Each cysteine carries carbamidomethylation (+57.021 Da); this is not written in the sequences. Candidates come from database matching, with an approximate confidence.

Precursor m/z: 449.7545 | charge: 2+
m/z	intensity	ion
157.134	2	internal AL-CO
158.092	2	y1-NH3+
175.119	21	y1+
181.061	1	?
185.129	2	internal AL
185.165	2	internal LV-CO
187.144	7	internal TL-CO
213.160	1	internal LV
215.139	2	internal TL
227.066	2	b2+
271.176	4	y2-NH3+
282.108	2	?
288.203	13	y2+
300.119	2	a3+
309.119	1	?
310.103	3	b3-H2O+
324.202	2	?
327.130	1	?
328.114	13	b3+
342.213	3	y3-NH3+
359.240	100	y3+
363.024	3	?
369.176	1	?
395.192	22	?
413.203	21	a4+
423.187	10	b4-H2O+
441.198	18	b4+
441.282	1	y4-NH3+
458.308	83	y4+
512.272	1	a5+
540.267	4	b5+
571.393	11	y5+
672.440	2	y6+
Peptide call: [Gln->pyro-Glu]-QDTLVALR (prob. 0.99)
Formula: C39H67N11O13
Matched intensity: 91%
Taxon: Homo sapiens

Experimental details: Organism(s): Homo sapiens. Enzyme used for proteolysis: trypsin. MS/MS fragmentation: HCD.